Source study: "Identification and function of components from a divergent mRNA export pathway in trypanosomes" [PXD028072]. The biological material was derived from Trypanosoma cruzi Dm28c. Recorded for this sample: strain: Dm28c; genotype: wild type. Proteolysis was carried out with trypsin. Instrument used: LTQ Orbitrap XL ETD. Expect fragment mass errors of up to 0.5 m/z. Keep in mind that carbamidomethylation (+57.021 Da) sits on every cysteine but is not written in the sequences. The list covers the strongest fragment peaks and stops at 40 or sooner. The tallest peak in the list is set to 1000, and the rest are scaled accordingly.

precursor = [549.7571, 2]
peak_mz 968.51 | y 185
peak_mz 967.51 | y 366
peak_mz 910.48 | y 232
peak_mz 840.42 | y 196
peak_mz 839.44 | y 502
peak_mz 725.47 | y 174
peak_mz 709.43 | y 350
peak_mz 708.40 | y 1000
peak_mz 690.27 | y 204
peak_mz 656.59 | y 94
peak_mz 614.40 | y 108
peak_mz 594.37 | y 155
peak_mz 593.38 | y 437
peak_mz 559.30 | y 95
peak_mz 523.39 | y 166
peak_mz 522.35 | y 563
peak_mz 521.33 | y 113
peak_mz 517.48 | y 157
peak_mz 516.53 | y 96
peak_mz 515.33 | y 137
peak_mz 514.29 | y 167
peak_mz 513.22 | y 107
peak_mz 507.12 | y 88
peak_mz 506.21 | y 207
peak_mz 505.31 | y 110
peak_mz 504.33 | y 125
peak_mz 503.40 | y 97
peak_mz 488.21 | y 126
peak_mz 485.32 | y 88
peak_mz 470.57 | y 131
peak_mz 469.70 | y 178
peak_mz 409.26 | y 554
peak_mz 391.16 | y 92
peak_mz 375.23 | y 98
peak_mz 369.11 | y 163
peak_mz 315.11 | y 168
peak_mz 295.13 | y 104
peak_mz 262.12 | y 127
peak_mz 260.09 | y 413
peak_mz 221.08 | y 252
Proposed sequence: MGAMDALFSR (0.99)
PTMs: none; Chemical formula: C46H75N13O14S2; Protein's organism: Trypanosoma cruzi; Neutral mass: 1097.500 Da; Residues the ladder does not order: S9-R10
Fragment assignments:
mz,ion
260.09,b3
262.12,y2
391.16,b4
409.26,y3
488.21,b5-H2O
504.33,y4-H2O
506.21,b5
507.12,b5 13C
522.35,y4
523.39,y4 13C
559.30,b6-H2O
593.38,y5
594.37,y5 13C
690.27,b7
708.40,y6
709.43,y6 13C
839.44,y7
840.42,y7 13C
910.48,y8
967.51,y9
968.51,y9 13C